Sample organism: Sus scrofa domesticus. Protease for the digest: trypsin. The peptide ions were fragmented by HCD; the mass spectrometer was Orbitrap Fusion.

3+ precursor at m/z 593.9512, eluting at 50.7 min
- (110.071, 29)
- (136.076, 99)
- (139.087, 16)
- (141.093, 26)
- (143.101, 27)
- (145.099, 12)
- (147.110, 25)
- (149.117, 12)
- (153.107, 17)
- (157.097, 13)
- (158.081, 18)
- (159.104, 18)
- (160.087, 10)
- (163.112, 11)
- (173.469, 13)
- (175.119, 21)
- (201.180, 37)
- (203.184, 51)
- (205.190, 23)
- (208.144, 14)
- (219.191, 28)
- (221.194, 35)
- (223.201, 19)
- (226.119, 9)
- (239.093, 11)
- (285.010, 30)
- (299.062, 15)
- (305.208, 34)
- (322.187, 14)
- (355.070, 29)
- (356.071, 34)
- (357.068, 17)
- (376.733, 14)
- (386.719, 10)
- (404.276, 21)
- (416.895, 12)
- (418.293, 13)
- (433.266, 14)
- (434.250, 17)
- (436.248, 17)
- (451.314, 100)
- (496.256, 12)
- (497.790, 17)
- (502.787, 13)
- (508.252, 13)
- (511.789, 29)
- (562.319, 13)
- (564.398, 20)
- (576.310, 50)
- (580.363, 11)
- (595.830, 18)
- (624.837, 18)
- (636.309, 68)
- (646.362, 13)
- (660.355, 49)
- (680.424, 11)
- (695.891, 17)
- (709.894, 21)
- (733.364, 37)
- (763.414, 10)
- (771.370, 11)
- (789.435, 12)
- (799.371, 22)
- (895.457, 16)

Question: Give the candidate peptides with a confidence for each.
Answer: (itraq8)-ESDYFTPQGEFR, 0.99

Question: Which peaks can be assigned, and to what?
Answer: 136.076 = Y immonium; 175.119 = y1; 226.119 = y3++; 322.187 = y2; 434.250 = b1; 508.252 = y4; 636.309 = b3; 733.364 = y6; 799.371 = b4

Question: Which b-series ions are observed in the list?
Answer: b1, b3 and b4.

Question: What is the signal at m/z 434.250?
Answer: m/z 434.250 is b1: the first residue (E), charge 1+.

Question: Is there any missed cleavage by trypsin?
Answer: Count: 0.

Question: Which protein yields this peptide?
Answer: Dolichyl-diphosphooligosaccharide--protein glycosyltransferase subunit STT3B (STT3B, A0A8D0R8H0), residues 691 to 702.